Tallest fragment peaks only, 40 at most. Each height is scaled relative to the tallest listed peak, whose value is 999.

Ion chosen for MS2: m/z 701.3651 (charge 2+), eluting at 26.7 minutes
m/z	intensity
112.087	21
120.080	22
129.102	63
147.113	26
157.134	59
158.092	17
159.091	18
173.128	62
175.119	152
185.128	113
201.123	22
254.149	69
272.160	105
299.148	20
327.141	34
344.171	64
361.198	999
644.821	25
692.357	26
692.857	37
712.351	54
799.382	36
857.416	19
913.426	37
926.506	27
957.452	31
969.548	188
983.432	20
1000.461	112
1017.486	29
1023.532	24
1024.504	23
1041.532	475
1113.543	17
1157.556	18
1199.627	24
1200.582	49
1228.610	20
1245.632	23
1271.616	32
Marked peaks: R-NH3 immonium at 112.09 | a2 at 157.13 | y1-NH3 at 158.09 | W immonium at 159.09 | internal-SI-CO at 173.13 | y1 at 175.12 | b2 at 185.13 | internal-SI at 201.12 | b3-H2O at 254.15 | b3 at 272.16 | y2-NH3 at 344.17 | y2 at 361.20 | y11++ at 644.82 | prec-H2O++ at 692.36 | prec-NH3++ at 692.86 | y5-NH3 at 712.35 | y6-NH3 at 799.38 | y7-NH3 at 913.43 | b9 at 926.51 | y8-NH3 at 1000.46 | y8 at 1017.49 | b10-NH3 at 1024.50 | b10 at 1041.53 | y9-NH3 at 1113.54 | y10-NH3 at 1200.58 | y11-NH3 at 1271.62
Sequence: IASISNSPRDWR
Assignment confidence: very strong
Formula: C60H96N20O19 | Calculated mass: 1400.7161 Da | Error: -0.3 ppm | Matched intensity: 83% | Bonds covered: 7 of 11 | Precursor neutral mass: 1400.716 Da

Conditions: Conditions of this sample: run type: standard. Fragmented using HCD. The peptides are synthetic standards.